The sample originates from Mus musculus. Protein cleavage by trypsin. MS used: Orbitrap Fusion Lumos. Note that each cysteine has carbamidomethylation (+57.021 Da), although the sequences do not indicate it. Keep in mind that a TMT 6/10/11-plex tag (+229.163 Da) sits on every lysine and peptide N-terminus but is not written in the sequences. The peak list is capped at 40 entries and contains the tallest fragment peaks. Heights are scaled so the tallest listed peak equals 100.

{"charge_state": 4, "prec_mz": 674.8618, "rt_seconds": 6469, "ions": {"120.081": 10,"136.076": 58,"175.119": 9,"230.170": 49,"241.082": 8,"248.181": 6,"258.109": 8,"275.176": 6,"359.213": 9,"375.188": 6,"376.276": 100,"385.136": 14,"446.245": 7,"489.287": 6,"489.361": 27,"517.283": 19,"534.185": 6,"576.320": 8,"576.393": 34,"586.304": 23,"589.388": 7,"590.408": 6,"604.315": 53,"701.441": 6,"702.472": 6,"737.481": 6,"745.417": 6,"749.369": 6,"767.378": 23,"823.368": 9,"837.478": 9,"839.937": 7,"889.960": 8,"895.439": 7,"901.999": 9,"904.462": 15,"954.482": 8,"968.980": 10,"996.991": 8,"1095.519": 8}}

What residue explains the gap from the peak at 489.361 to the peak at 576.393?
Delta = 87.032; match: serine (S) (residue mass 87.032).

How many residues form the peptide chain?
Residues: 20.

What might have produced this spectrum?
ESASYQEALARLEEEGQSLK
Reliability: 0.99
Next best: none found

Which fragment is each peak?
136.076 = Y immonium, 230.170 = cleaved tag, 258.109 = int QE, 359.213 = b(1), 376.276 = y(1), 446.245 = b(2), 489.287 = a(3), 489.361 = y(2), 517.283 = b(3), 576.320 = a(4), 576.393 = y(3), 586.304 = b(4)-H2O, 604.315 = b(4), 749.369 = b(5)-H2O, 767.378 = b(5), 895.439 = b(6), 996.991 = b(16) 2+, 1095.519 = b(8)

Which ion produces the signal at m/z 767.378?
The ion b(5) gives the peak at m/z 767.378; it corresponds to the first 5 residues (ESASY), charge 1+.